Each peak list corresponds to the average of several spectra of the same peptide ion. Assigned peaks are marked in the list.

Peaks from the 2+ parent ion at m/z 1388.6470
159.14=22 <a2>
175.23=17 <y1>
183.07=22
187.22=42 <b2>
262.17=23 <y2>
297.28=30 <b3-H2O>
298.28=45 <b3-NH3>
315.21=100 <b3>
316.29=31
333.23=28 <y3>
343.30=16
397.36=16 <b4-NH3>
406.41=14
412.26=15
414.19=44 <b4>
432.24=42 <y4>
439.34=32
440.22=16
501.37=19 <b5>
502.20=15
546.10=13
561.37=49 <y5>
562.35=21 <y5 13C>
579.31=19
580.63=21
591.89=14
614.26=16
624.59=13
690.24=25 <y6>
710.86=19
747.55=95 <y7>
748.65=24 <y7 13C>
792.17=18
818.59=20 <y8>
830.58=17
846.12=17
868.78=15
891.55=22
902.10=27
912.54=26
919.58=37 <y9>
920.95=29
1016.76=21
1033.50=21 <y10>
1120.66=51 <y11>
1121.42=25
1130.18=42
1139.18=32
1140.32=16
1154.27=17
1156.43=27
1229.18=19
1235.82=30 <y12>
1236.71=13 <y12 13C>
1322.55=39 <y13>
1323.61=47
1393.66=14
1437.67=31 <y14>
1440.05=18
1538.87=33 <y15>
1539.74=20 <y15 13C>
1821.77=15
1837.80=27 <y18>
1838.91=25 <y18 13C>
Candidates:
* SVQVSPILDGNQTDSDSNTAGEEVASR (firm)
Modified residues: none
Intensity explained: 57%
Residues the ladder does not order: S1-V2, P6-D9, G10-Q12

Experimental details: The sample was obtained from Zea mays. Note that fragmentation was by HCD. The fragment scans are low resolution (about ±0.5 m/z).